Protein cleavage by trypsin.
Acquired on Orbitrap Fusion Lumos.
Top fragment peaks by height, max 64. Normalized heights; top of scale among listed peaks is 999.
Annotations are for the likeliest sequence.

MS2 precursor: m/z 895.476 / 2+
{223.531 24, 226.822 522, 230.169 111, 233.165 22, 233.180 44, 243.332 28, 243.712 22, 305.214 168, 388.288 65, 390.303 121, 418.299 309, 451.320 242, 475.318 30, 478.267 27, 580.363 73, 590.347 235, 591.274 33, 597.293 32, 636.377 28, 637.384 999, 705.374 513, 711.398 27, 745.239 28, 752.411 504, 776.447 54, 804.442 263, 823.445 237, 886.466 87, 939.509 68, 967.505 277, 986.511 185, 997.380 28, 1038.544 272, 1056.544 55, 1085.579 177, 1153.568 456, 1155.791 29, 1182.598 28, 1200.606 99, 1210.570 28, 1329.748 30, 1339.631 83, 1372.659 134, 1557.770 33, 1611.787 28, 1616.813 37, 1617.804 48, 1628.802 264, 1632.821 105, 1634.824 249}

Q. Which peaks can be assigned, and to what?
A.
451.32  y1 +K(+304.21)
580.36  y2 +E
637.38  y3 +G
752.41  y4 +N(+0.98)
823.45  y5 +A
986.51  y6 +Y
1085.58  y7 +V
1200.61  y8 +D
1372.66  y10 +GD
418.30  b1 +(+304.21)-I
475.32  b2 +G
590.35  b3 +D
705.37  b4 +D
804.44  b5 +V
967.51  b6 +Y
1038.54  b7 +A
1153.57  b8 +N(+0.98)
1339.63  b10 +GE
1182.60  y8-H2O
390.30  a1
776.45  a5
939.51  a6
886.47  precursor-H2O²⁺
305.21  whole tag

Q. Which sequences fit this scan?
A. (+304.21)-IGDDVYAN(+0.98)GEK(+304.21) (firm)

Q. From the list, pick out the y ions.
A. y1, y2, y3, y4, y5, y6, y7, y8 and y10.

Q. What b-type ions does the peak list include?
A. b1, b2, b3, b4, b5, b6, b7, b8 and b10.